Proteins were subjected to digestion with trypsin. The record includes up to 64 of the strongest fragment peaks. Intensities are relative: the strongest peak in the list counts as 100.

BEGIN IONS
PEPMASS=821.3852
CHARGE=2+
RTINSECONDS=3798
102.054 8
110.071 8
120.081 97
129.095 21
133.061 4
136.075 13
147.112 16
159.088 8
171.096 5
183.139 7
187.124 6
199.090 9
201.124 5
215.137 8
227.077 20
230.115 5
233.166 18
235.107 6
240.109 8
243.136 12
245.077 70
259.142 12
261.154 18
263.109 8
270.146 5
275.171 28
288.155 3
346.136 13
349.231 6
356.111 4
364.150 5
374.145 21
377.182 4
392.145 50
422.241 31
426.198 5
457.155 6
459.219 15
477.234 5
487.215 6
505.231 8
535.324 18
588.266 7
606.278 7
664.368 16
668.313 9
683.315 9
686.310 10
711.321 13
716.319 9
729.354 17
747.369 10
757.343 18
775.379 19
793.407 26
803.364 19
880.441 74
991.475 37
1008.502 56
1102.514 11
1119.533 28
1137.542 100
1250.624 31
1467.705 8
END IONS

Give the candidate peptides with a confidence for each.
EDFLEQSEELFGAK
Match confidence: 99%
Also possible: none

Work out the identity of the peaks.
147.112 y1, 275.171 y3, 422.241 y4, 535.324 y5, 664.368 y6, 793.407 y7, 880.441 y8, 1008.502 y9, 1137.542 y10, 1250.624 y11, 245.077 b2, 392.145 b3, 505.231 b4, 201.124 y2-NH3, 991.475 y9-NH3, 1119.533 y10-H2O, 487.215 b4-H2O, 102.054 a1, 364.150 a3, 477.234 a4, 215.137 LE-CO internal, 243.136 LE internal, 120.081 F immonium

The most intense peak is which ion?
For m/z 1137.542, the assignment is y10: the last 10 residues (EQSEELFGAK), charge 1+.

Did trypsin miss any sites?
None present.

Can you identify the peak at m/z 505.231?
The ion at m/z 505.231 is b4, corresponding to the first 4 residues (EDFL), charge 1+.